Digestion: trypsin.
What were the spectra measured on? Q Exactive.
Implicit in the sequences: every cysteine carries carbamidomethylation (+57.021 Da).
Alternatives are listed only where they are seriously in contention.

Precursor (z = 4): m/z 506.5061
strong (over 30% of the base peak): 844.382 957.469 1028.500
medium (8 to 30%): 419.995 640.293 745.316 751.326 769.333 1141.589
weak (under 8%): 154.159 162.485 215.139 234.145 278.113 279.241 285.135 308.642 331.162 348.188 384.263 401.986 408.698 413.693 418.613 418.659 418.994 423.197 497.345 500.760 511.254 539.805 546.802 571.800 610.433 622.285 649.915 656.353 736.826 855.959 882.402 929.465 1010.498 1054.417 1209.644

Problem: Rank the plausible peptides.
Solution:
- HFGHHEVLALLEEYNSK | 99%

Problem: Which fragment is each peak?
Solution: y2 = 234.15, int. YN = 278.11, b2 = 285.14, b5^2 = 308.64, y3-NH3 = 331.16, y3 = 348.19, b7-H2O^2 = 413.69, y4 = 511.25, y5-H2O = 622.29, y5 = 640.29, b6 = 745.32, y6-H2O = 751.33, y6 = 769.33, b7 = 844.38, b8 = 957.47, b9-H2O = 1010.50, b9 = 1028.50, b10 = 1141.59

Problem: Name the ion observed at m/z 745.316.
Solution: You are looking at b6 at m/z 745.316, which corresponds to the first 6 residues (HFGHHE), charge 1+.

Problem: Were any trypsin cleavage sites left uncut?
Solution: Count: 0.